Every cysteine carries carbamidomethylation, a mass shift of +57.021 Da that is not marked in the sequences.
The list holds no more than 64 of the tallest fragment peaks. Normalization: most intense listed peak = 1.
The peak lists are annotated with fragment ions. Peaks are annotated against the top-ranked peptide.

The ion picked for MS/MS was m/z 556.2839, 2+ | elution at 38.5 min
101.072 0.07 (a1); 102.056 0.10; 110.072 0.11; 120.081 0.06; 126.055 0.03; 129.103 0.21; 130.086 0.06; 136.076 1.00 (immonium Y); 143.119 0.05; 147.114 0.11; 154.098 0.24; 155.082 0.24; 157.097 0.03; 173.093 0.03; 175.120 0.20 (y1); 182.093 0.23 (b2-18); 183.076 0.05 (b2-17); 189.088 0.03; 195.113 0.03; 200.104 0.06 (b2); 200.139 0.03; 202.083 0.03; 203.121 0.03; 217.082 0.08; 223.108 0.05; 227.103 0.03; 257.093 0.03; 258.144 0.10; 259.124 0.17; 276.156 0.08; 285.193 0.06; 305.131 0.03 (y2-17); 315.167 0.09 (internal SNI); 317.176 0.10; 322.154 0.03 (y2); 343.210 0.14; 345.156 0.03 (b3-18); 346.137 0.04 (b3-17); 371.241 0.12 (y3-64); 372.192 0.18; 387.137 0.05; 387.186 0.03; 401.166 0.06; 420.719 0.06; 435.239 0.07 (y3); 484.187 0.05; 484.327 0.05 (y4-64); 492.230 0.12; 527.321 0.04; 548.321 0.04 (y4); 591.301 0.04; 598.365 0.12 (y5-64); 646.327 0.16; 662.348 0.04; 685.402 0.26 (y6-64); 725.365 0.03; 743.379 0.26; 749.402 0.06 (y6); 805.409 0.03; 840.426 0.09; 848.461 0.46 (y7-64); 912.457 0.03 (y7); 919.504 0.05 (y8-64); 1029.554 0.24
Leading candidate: QAYSNILM[Oxidation]R [0.99]
Precursor mass error: +3.7 ppm | Matched intensity: 45% | Cleavages seen: 6 of 8 | Precursor neutral mass: 1110.553 Da
Probable co-eluting peptide: KGVIEYDAEAVSEEK [z=3] - y1 147.114, y2 276.156, b3 285.193, y4 492.230, b5 527.321, y5 591.301, b7 805.409

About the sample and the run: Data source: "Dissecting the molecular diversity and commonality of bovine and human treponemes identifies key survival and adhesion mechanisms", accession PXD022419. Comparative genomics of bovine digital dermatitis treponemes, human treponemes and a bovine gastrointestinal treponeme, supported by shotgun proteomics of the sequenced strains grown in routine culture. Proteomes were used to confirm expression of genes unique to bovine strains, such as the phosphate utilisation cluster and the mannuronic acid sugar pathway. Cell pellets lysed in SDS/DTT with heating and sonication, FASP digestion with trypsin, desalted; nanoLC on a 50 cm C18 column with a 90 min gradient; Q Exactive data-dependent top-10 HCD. Protein cleavage by trypsin. For these measurements the instrument was Q Exactive.